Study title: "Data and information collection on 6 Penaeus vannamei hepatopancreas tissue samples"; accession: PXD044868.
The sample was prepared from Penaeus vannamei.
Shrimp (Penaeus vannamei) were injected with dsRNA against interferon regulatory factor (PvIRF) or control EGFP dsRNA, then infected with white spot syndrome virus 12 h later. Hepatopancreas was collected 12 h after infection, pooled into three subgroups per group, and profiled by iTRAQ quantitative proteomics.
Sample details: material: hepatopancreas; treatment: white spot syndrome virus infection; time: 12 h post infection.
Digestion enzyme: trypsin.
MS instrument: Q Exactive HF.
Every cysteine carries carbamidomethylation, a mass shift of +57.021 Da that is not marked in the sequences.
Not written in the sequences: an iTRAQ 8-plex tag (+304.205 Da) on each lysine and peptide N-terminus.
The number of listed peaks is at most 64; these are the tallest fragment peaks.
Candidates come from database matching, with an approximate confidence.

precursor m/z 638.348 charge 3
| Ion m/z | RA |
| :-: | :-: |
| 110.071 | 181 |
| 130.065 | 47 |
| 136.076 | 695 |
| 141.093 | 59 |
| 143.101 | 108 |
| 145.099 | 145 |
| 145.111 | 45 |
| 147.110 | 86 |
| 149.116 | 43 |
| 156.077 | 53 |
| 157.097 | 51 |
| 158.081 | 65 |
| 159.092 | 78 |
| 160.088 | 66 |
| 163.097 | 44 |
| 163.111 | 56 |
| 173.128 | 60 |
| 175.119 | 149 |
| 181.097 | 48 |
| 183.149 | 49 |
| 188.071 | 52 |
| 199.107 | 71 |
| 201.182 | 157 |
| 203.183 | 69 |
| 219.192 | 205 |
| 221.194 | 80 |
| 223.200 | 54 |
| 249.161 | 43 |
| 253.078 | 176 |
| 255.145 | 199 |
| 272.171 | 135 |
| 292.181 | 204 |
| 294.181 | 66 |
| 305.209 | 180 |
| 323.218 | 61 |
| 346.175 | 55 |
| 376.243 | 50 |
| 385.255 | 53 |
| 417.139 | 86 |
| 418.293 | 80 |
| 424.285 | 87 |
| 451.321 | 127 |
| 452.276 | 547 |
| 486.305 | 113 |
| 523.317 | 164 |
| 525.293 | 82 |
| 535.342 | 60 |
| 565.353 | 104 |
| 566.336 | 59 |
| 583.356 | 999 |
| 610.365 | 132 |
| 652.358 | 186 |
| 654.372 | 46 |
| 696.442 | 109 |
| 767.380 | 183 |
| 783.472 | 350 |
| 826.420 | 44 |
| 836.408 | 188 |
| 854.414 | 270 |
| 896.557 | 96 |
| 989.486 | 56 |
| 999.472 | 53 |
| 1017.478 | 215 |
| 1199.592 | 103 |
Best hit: FAEN(+0.98)SYLSLPTLPR - high
Molecular formula: C81[13C]7H137N20[15N]O26
Bonds covered: 13 of 13
Taxon: Penaeus vannamei
What each peak is: 136.076 imm Y; 175.119 y1; 181.097 internal PT-H2O; 199.107 internal PT; 255.145 y2-NH3; 272.171 y2; 292.181 y5 2+; 385.255 y3; 424.285 a1; 452.276 b1; 486.305 y4; 523.317 b2; 565.353 y5-H2O; 566.336 y5-NH3; 583.356 y5; 652.358 b3; 696.442 y6; 767.380 b4; 783.472 y7; 826.420 a5; 836.408 b5-H2O; 854.414 b5; 896.557 y8; 989.486 a6; 999.472 b6-H2O; 1017.478 b6; 1199.592 b8-H2O